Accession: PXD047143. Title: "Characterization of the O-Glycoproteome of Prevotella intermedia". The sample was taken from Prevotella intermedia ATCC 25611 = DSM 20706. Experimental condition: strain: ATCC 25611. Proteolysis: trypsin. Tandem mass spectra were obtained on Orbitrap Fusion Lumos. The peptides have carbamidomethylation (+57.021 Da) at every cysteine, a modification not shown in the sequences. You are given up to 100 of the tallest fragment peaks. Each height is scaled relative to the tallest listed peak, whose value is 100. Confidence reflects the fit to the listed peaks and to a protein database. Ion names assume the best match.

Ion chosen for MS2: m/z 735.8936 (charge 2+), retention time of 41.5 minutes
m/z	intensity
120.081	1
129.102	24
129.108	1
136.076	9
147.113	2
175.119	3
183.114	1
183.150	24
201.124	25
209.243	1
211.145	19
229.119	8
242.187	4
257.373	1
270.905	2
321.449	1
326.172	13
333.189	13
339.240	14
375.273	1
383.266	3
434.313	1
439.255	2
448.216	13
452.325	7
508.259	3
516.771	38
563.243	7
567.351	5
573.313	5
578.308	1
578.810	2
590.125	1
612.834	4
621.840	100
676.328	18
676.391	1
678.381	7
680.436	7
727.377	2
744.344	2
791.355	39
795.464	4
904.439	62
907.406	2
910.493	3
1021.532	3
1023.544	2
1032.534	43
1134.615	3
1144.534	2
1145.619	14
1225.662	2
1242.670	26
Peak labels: y1 = 175.12; y3 = 333.19; y4 = 448.22; y5 = 563.24; y6 = 676.33; y7 = 791.36; y8 = 904.44; y9 = 1032.53; y9++ = 516.77; y10 = 1145.62; y10++ = 573.31; y11 = 1242.67; y11++ = 621.84; y12++ = 678.38; b2 = 229.12; b3 = 326.17; b4 = 439.26; b5 = 567.35; b6 = 680.44; b7 = 795.46; y9-NH3++ = 508.26; y11-H2O++ = 612.83; a2 = 201.12; precursor-NH3++ = 727.38; internal-IP-CO = 183.15; internal-IP = 211.15; internal-IK = 242.19; internal-PIK = 339.24; internal-IPIK = 452.33
Best match: DIPIKLDIDDASR
P(correct): 0.99
Modifications: none
Formula: C63H107N17O23
Calculated mass: 1469.7726 Da
Share of listed intensity explained: 88%
Bond coverage: 11 of 12
Measured neutral mass: 1469.773 Da
Specificity: one end was not made by the enzyme